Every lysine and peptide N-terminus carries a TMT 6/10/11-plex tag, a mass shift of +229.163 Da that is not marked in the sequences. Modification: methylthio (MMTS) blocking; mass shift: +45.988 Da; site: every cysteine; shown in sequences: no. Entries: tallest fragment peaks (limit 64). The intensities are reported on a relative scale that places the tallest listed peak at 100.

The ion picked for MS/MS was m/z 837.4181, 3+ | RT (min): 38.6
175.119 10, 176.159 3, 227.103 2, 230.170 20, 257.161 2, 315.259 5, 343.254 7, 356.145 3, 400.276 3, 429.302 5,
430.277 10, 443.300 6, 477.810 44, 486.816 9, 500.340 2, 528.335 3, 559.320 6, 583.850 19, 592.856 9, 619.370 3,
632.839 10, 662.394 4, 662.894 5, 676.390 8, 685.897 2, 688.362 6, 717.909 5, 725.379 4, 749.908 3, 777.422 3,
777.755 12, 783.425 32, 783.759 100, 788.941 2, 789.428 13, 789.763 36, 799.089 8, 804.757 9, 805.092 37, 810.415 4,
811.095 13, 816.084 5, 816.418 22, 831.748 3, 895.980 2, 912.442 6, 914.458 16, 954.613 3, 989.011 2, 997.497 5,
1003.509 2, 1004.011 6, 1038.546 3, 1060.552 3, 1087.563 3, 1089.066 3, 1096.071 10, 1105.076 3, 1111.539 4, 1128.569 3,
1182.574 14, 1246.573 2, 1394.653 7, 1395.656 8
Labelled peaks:
y1 175.119
y4 430.277
y5 559.320
y6 688.362
y8 914.458
y11 1246.573
b1 343.254
b2 400.276
b3 528.335
b4++ 443.300
b7++ 632.839
b9++ 725.379
y2-NH3 257.161
y9-CH4SO 997.497
y10-CH4SO 1111.539
y11-CH4SO 1182.574
y13-CH4SO 1394.653
b5-H3PO4 954.613
b5-H3PO4++ 477.810
b7-H3PO4++ 583.850
b8-H3PO4++ 619.370
b9-H3PO4++ 676.390
b10-H3PO4++ 749.908
a1 315.259
a3 500.340
prec-H3PO4+++ 804.757
prec-CH4SO+++ 816.084
prec-NH3+++ 831.748
int PEE 356.145
cleaved tag 230.170
y13-CH4SO isotope 1395.656
Candidate sequences:
1. LGQKS[+79.9663]PDANM[+15.9949]PEEEGVVR (99%)
Elemental formula: C97[13C]8H175N26[15N]2O38PS; Calculated mass: 2509.2290 Da; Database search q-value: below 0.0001; Source protein: CapZ-interacting protein (Rcsd1, Q3UZA1); Neutral mass: 2509.232 Da

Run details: Sample: Mus musculus. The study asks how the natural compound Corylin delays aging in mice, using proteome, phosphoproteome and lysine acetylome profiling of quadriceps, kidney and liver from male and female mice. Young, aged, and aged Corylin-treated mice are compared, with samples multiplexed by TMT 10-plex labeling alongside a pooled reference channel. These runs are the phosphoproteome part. Recorded for this sample: strain: C57BL/6J; material: quadriceps muscle; extract: TiO2 phosphopeptide enrichment (acetyl-lysine flow-through); sex: male; mixed groups: young, aged, aged + Corylin, pooled reference. Protein cleavage by trypsin. For these measurements the instrument was Orbitrap Fusion Lumos.